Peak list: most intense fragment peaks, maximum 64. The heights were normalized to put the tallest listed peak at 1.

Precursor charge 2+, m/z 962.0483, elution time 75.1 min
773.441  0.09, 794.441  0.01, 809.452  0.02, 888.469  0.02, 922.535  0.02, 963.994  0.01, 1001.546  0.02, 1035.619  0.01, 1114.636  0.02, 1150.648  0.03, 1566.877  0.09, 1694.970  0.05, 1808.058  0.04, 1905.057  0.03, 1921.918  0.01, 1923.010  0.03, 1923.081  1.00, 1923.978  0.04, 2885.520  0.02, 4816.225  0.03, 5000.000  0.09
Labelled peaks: 773.44 -> y7, 888.47 -> y8 +D, 1001.55 -> y9 +L, 1114.64 -> y10 +L, 1566.88 -> y14, 1694.97 -> y15 +K, 1808.06 -> y16 +I, 809.45 -> b7, 922.54 -> b8 +L, 1035.62 -> b9 +L, 1150.65 -> b10 +D, 1923.08 -> precursor
ID: DIKPQNLLLDPETSVLK
Est. probability: 0.60
Also possible: DIKPQNLLLDPESSILK (0.30)
Neutral mass: 1922.082 Da

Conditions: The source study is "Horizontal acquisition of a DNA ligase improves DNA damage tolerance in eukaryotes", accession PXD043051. The specimen is from Adineta vaga. Sample details: material: whole animal soluble protein extract. Protein cleavage by trypsin. Acquired on timsTOF Pro.